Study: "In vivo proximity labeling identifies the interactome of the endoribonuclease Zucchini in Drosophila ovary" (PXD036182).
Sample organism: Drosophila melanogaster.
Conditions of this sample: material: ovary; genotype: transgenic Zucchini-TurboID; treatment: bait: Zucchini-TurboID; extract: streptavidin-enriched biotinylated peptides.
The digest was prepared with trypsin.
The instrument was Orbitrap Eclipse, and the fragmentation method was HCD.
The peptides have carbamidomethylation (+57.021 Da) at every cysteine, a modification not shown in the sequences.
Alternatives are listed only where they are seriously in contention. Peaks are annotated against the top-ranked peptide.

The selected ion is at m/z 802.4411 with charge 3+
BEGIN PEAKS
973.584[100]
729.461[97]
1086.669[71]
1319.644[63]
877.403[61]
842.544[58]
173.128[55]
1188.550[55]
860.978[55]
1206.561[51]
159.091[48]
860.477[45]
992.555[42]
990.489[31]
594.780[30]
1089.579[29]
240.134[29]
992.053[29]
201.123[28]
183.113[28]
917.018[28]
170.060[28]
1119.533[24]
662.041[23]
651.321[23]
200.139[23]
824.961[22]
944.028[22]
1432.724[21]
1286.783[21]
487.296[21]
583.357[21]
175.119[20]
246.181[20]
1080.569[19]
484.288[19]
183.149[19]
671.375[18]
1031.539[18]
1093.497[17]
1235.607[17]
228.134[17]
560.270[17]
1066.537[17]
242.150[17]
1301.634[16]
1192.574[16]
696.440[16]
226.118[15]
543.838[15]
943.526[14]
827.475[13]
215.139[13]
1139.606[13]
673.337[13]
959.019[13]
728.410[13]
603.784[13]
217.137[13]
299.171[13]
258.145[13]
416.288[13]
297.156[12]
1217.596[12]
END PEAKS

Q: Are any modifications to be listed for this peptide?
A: No, nothing to report.

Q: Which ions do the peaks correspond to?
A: y(3)^2+ = 173.128; int SI-H2O = 183.113; int KA = 200.139; int SI = 201.123; y(2) = 246.181; int LGQ = 299.171; y(4) = 416.288; y(9)^2+ = 487.296; y(10)^2+ = 543.838; b(10)^2+ = 560.270; b(11)-H2O^2+ = 594.780; b(11)^2+ = 603.784; b(12)-H2O^2+ = 651.321; y(7) = 729.461; y(8) = 842.544; b(8) = 877.403; y(18)^2+ = 959.019; y(9) = 973.584; b(9) = 990.489; b(20)^2+ = 1080.569; y(10) = 1086.669; y(20)^2+ = 1089.579; b(10) = 1119.533; b(11)-H2O = 1188.550; b(11) = 1206.561; y(12) = 1286.783; b(12)-H2O = 1301.634; b(12) = 1319.644; b(13) = 1432.724

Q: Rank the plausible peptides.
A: KVFNDSGEIESIIMLGQKAVVK
Confidence: confident, 99%

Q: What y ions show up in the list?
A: y2, y3, y4, y7, y8, y9, y10, y12, y18 and y20.

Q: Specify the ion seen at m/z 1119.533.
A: The signal at m/z 1119.533 corresponds to b(10), namely the first 10 residues (KVFNDSGEIE), charge 1+.

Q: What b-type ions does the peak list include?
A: b8, b9, b10, b11, b12, b13 and b20.